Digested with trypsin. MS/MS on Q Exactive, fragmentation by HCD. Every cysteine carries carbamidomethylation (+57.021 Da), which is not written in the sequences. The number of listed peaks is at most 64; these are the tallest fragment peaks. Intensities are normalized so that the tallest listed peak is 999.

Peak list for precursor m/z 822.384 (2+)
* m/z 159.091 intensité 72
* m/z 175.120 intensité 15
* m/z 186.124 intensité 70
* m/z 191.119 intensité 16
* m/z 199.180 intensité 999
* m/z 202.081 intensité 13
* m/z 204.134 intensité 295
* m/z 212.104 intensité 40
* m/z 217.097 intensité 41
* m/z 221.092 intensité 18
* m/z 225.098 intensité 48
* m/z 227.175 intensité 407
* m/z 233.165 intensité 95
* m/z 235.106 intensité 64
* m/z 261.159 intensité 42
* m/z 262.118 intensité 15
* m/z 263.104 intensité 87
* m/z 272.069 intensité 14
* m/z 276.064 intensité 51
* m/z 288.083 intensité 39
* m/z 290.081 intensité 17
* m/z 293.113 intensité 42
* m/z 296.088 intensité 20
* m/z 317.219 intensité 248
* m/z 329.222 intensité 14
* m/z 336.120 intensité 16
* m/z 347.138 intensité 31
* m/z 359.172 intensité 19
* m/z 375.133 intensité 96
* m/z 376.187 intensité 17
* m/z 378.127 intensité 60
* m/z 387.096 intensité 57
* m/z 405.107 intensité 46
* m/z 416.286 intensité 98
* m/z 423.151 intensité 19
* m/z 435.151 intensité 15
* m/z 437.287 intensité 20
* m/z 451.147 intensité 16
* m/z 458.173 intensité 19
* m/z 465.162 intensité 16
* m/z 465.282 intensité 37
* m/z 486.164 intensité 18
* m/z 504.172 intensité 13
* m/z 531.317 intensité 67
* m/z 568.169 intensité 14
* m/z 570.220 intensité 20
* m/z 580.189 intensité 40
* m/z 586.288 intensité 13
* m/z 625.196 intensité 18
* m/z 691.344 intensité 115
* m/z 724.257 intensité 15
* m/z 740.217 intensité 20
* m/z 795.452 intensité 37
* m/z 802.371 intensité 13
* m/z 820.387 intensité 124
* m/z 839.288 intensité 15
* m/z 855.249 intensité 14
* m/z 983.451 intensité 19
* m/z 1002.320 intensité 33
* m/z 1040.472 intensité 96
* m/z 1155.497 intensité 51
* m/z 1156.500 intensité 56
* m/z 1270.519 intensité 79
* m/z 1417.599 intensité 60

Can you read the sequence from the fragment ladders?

The precursor is at m/z 822.384, its charge is 2+, and its neutral mass is 1642.753 Da.

y ladder, starting at 19.018 for water plus a proton, read from the C-terminus:
y2 204.134: +185.116 = possibly G + K
y3 317.219: +113.085 = L/I
y4 416.286: +99.067 = V
y5 531.317: +115.031 = D
y6 691.344: +160.027 = C(+57.02)
y7 820.387: +129.043 = E
y8 983.451: +163.064 = Y
y9 1040.472: +57.021 = G
y10 1155.497: +115.025 = D
y11 1270.519: +115.022 = D
y12 1417.599: +147.080 = F
Gap from the last y ion to MH+: 226.16 = a gap consistent with L/I + L/I

So far the sequence reads {226.16}FDDGYECDVL{185.116}, with masses in place of the unread parts. L stands for leucine or isoleucine, which have the same mass.

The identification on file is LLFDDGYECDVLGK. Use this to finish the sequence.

226.16 = LL (calculated 226.168)
185.116 = GK (calculated 185.116)
The whole peptide comes to 1642.755 Da, against 1642.753 measured.

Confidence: 99%
Ions assigned: a2 199.18, b2 227.18, y2 204.13, y3 317.22, y7 820.39, y6 691.34, y4 416.29, y9 1040.47, int(CDV) 375.13, int(LF-CO) 233.17, int(FD) 263.10, y11 1270.52, y2-H2O 186.12, y5 531.32, int(FD-CO) 235.11, int(FDD) 378.13, y12 1417.60, int(ECD-H2O) 387.10, y10+i 1156.50, y10 1155.50, int(CD) 276.06, int(ECD) 405.11, int(LF) 261.16, int(YE) 293.11, int(DDG) 288.08, y8 983.45, int(GY) 221.09, int(LFD) 376.19, int(EC) 290.08, int(DGYE) 465.16, int(DGY) 336.12, int(DDGY) 451.15, int(FDDG) 435.15, int(YECD) 568.17, int(EC-H2O) 272.07, y7-H2O 802.37, int(ECDV) 504.17, b5-H2O 586.29